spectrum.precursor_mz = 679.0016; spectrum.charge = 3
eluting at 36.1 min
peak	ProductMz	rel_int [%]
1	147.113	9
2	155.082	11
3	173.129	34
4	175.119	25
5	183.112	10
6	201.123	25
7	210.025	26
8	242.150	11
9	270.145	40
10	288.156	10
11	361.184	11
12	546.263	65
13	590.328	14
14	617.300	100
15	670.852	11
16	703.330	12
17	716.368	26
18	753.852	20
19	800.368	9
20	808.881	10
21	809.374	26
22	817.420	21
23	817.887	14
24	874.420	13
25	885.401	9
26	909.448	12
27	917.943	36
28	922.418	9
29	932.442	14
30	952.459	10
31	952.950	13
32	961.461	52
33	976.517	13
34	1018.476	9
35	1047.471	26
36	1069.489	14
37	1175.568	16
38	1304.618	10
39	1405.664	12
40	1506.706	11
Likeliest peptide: ISSLQTTEKN(deam)DTVAGQGER
Chance of being right: 99%
Modifications: deamidation on N10
Matched intensity: 82%
Bond coverage: 16 of 18
Protein: Integrin alpha-V (ITGAV, P06756)
Organism: Homo sapiens
Observed mass: 2033.983 Da
Stretches of unproven order: G15-Q16, G17-E18
Interpreted peaks: 175.119 y1, 361.184 y3, 546.263 y5, 617.300 y6, 716.368 y7, 817.420 y8, 932.442 y9, 1047.471 y10, 1175.568 y11, 1304.618 y12, 1405.664 y13, 703.330 y13(2+), 1506.706 y14, 753.852 y14(2+), 817.887 y15(2+), 874.420 y16(2+), 917.943 y17(2+), 961.461 y18(2+), 201.123 b2, 288.156 b3, 808.881 y15-H2O(2+), 809.374 y15-NH3(2+), 952.459 y18-H2O(2+), 952.950 y18-NH3(2+), 183.112 b2-H2O, 270.145 b3-H2O, 173.129 a2, 242.150 internal LQ

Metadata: The material is from Homo sapiens. Experimental condition: material: lung tissue; clinical group: lung adenocarcinoma tumor; method: nanoLC-MS/MS, Q Exactive Plus, data-dependent, label-free. Digestion enzyme: trypsin. Peptide fragmentation: HCD.